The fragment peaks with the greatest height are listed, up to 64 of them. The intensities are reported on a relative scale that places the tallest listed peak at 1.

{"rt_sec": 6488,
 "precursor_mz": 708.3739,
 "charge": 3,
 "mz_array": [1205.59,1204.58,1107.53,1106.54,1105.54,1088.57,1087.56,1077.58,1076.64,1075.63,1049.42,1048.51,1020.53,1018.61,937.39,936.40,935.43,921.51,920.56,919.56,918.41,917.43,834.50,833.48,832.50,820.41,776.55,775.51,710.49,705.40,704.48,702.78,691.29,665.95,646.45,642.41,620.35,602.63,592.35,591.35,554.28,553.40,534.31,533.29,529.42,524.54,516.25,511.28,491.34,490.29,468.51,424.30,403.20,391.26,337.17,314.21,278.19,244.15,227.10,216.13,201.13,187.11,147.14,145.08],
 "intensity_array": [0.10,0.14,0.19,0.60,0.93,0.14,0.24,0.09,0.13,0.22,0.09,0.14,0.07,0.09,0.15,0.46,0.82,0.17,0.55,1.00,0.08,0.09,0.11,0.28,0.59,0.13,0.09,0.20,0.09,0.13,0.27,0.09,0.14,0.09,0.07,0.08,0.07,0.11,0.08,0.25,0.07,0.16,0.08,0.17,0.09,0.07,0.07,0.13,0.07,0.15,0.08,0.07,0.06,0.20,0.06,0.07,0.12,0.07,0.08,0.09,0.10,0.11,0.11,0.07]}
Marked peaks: 147.14 y1, 278.19 y2, 391.26 y3, 490.29 y4, 591.35 y5, 704.48 y6, 775.51 y7, 832.50 y8, 919.56 y9, 1018.61 y10, 1075.63 y11, 337.17 b3, 533.29 b5, 620.35 b6, 691.29 b7, 820.41 b8, 935.43 b9, 468.51 b9^2+, 1048.51 b10, 1105.54 b11, 553.40 b11^2+, 1204.58 b12, 646.45 b13^2+, 710.49 b15^2+, 529.42 y11-H2O^2+, 917.43 b9-H2O, 1087.56 b11-H2O, 665.95 b14-H2O^2+, 1020.53 a10, 702.78 precursor-H2O^3+, 705.40 y6 isotope, 776.55 y7 isotope, 833.48 y8 isotope, 920.56 y9 isotope, 936.40 b9 isotope, 1049.42 b10 isotope, 1076.64 y11 isotope, 1088.57 b11-H2O isotope, 1106.54 b11 isotope, 1205.59 b12 isotope
Likeliest peptide: KGEPVSAEDLGVSGALTVLMK and a sodium ion in place of a proton (+21.982 Da), position not fixed by the fragments 0.90
Protein match: C-1-tetrahydrofolate synthase, cytoplasmic (MTHFD1, P11586)
Residues: 596-616
Precursor neutral mass: 2122.100 Da

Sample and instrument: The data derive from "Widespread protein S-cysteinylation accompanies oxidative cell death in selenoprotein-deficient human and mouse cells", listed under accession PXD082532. The study's record names Homo sapiens and Mus musculus. The study asks whether disrupting selenocysteine metabolism upstream of GPX4 drives oxidative cell death, measuring protein S-cysteinylation. PSTK-knockout human HT-1080 cells and Txnrd1-knockout mouse Pfa1 cells were treated with or without buthionine sulfoximine to deplete glutathione, in the presence of liproxstatin-1, and cysteinylated, NEM-capped and unmodified cysteines were quantified in the same run. Sample conditions: extract: in-gel tryptic digest. Protein digestion was performed with trypsin. Spectra were recorded on Orbitrap Fusion Lumos using HCD fragmentation. Fragments were measured at unit resolution, so match them within 0.5 m/z.